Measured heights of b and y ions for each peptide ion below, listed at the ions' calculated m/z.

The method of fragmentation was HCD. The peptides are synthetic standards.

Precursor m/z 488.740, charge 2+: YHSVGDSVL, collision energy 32
132.10 (Intensität 100) (y(1))
301.13 (Intensität 56) (b(2))
746.31 (Intensität 54) (b(7))
388.16 (Intensität 22) (b(3))
659.28 (Intensität 19) (b(6))
544.25 (Intensität 10) (b(5))
487.23 (Intensität 8) (b(4))
845.38 (Intensität 8) (b(8))
231.17 (Intensität 6) (y(2))
373.66 (Intensität 5) (b(7) 2+)

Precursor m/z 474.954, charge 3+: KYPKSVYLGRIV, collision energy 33
444.29 (Intensität 100) (y(4))
557.38 (Intensität 95) (y(5))
720.44 (Intensität 88) (y(6))
566.35 (Intensität 43) (y(10) 2+)
906.54 (Intensität 27) (y(8))
647.88 (Intensität 18) (y(11) 2+)
819.51 (Intensität 16) (y(7))
517.82 (Intensität 16) (y(9) 2+)
292.17 (Intensität 13) (b(2))
389.22 (Intensität 11) (b(3))
517.31 (Intensität 6) (b(4))
360.72 (Intensität 5) (y(6) 2+)
118.09 (Intensität 5) (y(1))
703.41 (Intensität 5) (b(6))
490.28 (Intensität 5) (b(8) 2+)
279.19 (Intensität 4) (y(5) 2+)
1034.64 (Intensität 4) (y(9))
352.21 (Intensität 4) (b(6) 2+)
604.35 (Intensität 4) (b(5))
231.17 (Intensität 3) (y(2))
302.68 (Intensität 3) (b(5) 2+)
866.48 (Intensität 2) (b(7))
387.27 (Intensität 2) (y(3))
433.74 (Intensität 1) (b(7) 2+)
453.77 (Intensität 1) (y(8) 2+)
259.16 (Intensität 1) (b(4) 2+)
596.85 (Intensität 1) (b(10) 2+)

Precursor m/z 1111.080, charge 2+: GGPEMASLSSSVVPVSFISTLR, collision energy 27
1019.59 (Intensität 100) (y(9))
1478.82 (Intensität 56) (y(14))
1118.66 (Intensität 45) (y(10))
1678.94 (Intensität 29) (y(16))
1391.79 (Intensität 28) (y(13))
1304.76 (Intensität 23) (y(12))
543.22 (Intensität 15) (b(6))
1591.91 (Intensität 15) (y(15))
1217.73 (Intensität 14) (y(11))
630.26 (Intensität 12) (b(7))
1749.97 (Intensität 12) (y(17))
743.34 (Intensität 12) (b(8))
823.47 (Intensität 10) (y(7))
830.37 (Intensität 9) (b(9))
1202.57 (Intensität 8) (b(13))
175.12 (Intensität 7) (y(1))

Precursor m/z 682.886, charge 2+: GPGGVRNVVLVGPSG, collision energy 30
317.15 (Intensität 100) (y(4))
260.12 (Intensität 97) (y(3))
1048.63 (Intensität 97) (b(11))
949.56 (Intensität 56) (b(10))
1105.65 (Intensität 55) (b(12))
836.47 (Intensität 28) (b(9))
416.21 (Intensität 24) (y(5))
155.08 (Intensität 22) (b(2))
475.28 (Intensität 15) (b(10) 2+)
529.30 (Intensität 10) (y(6))
418.74 (Intensität 8) (b(9) 2+)
163.07 (Intensität 7) (y(2))
737.41 (Intensität 7) (b(8))
553.33 (Intensität 3) (b(12) 2+)
369.21 (Intensität 3) (b(8) 2+)
524.82 (Intensität 3) (b(11) 2+)
524.29 (Intensität 2) (b(6))
638.34 (Intensität 2) (b(7))
997.58 (Intensität 1) (y(10))
645.37 (Intensität 1) (b(14) 2+)
1210.69 (Intensität 1) (y(13))
628.37 (Intensität 1) (y(7))
212.10 (Intensität 1) (b(3))
601.85 (Intensität 1) (b(13) 2+)
368.19 (Intensität 1) (b(5))
269.12 (Intensität 1) (b(4))

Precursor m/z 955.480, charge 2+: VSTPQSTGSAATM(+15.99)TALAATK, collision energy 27
1310.66 (Intensität 100) (y(14))
994.52 (Intensität 65) (y(10))
187.11 (Intensität 65) (b(2))
923.49 (Intensität 64) (y(9))
390.23 (Intensität 57) (y(4))
319.20 (Intensität 43) (y(3))
248.16 (Intensität 34) (y(2))
1065.56 (Intensität 27) (y(11))
1209.61 (Intensität 26) (y(13))
862.43 (Intensität 24) (y(18) 2+)
675.40 (Intensität 22) (y(7))
503.32 (Intensität 21) (y(5))
147.11 (Intensität 19) (y(1))
600.30 (Intensität 14) (b(6))
574.36 (Intensität 14) (y(6))

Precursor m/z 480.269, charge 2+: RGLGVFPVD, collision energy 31
630.37 (Intensität 100) (b(6))
483.30 (Intensität 25) (b(5))
330.17 (Intensität 19) (y(3))
315.69 (Intensität 4) (b(6) 2+)
134.04 (Intensität 3) (y(1))
477.23 (Intensität 2) (y(4))
233.11 (Intensität 2) (y(2))
826.49 (Intensität 2) (b(8))
364.22 (Intensität 1) (b(7) 2+)
384.24 (Intensität 1) (b(4))